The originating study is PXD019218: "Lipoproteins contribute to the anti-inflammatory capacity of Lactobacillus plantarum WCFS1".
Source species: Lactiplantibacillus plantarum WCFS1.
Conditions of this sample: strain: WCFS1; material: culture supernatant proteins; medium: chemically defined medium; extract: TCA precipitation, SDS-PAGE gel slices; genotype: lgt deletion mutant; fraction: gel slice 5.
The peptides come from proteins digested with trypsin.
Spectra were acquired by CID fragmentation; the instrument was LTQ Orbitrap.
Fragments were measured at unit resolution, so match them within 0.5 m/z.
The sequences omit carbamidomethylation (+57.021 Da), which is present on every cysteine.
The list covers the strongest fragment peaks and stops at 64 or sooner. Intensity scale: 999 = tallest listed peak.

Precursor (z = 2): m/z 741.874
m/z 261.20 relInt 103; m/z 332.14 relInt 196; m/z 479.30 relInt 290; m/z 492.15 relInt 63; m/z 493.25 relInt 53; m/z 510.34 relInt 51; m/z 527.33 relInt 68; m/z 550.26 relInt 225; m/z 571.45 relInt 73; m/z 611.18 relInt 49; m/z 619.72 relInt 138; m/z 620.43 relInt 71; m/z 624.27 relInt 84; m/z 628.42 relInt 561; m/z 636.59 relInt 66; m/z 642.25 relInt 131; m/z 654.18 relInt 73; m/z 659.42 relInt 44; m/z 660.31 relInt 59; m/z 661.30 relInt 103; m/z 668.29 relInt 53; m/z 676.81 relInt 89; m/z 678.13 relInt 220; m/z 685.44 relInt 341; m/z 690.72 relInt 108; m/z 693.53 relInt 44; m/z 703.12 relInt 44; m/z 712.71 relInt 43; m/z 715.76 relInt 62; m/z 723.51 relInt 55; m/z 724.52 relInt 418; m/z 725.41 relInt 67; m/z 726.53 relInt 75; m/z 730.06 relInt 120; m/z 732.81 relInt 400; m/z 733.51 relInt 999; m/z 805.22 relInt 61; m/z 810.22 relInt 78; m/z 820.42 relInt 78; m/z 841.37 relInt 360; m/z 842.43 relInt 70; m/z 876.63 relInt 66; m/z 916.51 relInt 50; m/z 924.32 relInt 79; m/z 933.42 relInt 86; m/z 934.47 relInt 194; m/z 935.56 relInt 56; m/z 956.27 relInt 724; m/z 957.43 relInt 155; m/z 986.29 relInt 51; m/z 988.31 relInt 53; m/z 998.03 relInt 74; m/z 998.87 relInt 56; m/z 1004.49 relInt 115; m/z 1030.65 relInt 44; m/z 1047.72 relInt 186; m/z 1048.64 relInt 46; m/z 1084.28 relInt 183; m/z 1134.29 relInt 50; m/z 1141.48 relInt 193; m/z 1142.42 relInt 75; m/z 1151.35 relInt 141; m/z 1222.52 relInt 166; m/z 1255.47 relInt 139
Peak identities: [(261.20, "y3"), (332.14, "y4"), (479.30, "y5"), (550.26, "y6"), (678.13, "y7"), (841.37, "y8"), (956.27, "y9"), (1084.28, "y10"), (1141.48, "y11"), (571.45, "y11 2+"), (1255.47, "y12"), (628.42, "y12 2+"), (685.44, "y13 2+"), (527.33, "b5"), (642.25, "b6"), (805.22, "b7"), (933.42, "b8"), (1004.49, "b9"), (1151.35, "b10"), (1222.52, "b11"), (661.30, "y7-NH3"), (510.34, "b5-NH3"), (624.27, "b6-H2O"), (986.29, "b9-H2O"), (732.81, "precursor-H2O 2+"), (842.43, "y8 M+1"), (957.43, "y9 M+1"), (1142.42, "y11 M+1")]
Candidates, best first: {"LNNGKDYQAFAGGK": 0.99}
Calculated monoisotopic mass: 1481.7263 Da | Matched intensity: 58% | Backbone bonds with an ion: 11 of 13 | Source protein: Maltodextrin-binding protein (mdxE, F9USY7) | Residues: 288-301 | Protein's organism: Lactiplantibacillus plantarum | Residues whose order the peaks leave open: G12-K14